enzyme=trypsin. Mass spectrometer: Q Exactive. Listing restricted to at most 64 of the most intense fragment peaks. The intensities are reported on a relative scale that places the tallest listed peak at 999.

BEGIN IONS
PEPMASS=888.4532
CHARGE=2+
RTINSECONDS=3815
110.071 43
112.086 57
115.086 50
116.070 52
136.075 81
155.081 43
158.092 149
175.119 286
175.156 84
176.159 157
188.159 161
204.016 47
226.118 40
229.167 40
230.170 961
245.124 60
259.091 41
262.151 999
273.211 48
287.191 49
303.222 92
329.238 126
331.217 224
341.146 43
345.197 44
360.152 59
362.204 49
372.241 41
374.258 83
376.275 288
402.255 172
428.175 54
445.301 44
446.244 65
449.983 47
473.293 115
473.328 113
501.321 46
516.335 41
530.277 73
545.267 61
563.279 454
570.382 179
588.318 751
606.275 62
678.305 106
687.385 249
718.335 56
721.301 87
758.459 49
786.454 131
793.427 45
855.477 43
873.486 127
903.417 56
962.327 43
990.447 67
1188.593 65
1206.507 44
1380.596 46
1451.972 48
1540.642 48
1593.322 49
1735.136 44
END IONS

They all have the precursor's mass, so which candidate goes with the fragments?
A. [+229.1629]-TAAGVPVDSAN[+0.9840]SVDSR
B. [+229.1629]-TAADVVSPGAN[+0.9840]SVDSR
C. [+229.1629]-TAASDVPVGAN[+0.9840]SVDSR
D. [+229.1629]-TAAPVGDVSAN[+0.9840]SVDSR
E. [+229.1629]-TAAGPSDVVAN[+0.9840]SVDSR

Choice B, [+229.1629]-TAADVVSPGAN[+0.9840]SVDSR. Number of matched b and y ions: 7 for A, 15 for B, 7 for C, 7 for D and 7 for E.

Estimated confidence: 99%
Labelled peaks:
- y1+, 175.119
- y2+, 262.151
- y5+, 563.279
- y6+, 678.305
- y9+, 903.417
- y10+, 990.447
- y11++, 545.267
- y12+, 1188.593
- b1+, 331.217
- b2+, 402.255
- b3+, 473.293
- b4+, 588.318
- b5+, 687.385
- b6+, 786.454
- b7+, 873.486
- y1-NH3+, 158.092
- y2-NH3+, 245.124
- y3-NH3+, 360.152
- b7-H2O+, 855.477
- a1+, 303.222
- a2+, 374.258
- a3+, 445.301
- a6+, 758.459
- int. PG, 155.081
- int. PGA, 226.118
- int. PGAN[+0.9840], 341.146
- int. PGAN[+0.9840]S, 428.175
- imm. R-NH3, 112.086
- intact tag, 230.170